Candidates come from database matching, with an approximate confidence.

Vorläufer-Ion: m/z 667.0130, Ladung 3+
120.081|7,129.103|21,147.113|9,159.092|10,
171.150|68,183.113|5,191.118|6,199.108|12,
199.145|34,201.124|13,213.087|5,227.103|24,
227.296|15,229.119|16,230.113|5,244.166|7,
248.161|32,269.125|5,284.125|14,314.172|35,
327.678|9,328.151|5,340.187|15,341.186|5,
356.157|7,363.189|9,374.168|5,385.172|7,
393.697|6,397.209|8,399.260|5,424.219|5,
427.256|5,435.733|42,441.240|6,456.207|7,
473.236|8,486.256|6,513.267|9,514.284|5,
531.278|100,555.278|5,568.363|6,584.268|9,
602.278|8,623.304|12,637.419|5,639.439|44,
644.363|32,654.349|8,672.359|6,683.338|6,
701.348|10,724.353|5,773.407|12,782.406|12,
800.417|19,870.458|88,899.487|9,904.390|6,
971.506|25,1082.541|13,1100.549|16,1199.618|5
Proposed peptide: VVDLSGTQVETPELPADTK
How sure: 99%
PTMs: none
Monoisotopic mass: 1998.0157 Da
Precursor error: +0.7 ppm
Share of listed intensity explained: 78%
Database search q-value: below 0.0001
Observed mass: 1998.017 Da
Fragment annotation: 129.10: y1-H2O | 147.11: y1 | 171.15: a2 | 183.11: int. LS-H2O | 199.11: int. TP | 199.15: b2 | 201.12: int. LS | 227.10: int. PE | 229.12: int. DL | 230.11: int. TQ | 248.16: y2 | 284.13: int. PAD | 314.17: b3 | 328.15: int. ETP | 340.19: int. PEL | 363.19: y3 | 374.17: int. SGTQ | 385.17: int. PADT | 397.21: int. LPAD | 399.26: a4 | 427.26: b4 | 435.73: y8^2 | 486.26: y9^2 | 513.27: y5-H2O | 514.28: b5 | 531.28: y5 | 623.30: int. PELPAD | 644.36: y6 | 654.35: b7-H2O | 672.36: b7 | 773.41: y7 | 782.41: b8-H2O | 800.42: b8 | 870.46: y8 | 899.49: b9 | 971.51: y9 | 1082.54: y10-H2O | 1100.55: y10 | 1199.62: y11

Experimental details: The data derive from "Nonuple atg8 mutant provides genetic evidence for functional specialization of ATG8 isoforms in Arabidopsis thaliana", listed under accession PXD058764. Sampled organism(s): Arabidopsis thaliana. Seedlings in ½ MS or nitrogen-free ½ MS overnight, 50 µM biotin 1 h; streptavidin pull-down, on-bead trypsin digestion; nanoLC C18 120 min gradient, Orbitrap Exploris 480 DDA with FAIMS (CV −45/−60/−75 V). Conditions of this sample: strain: Col-0; material: seedlings, 7-day-old; extract: streptavidin pull-down of biotinylated proteins, on-bead trypsin digest. The sample was digested using trypsin. Instrument = Orbitrap Exploris 480; fragmentation = HCD.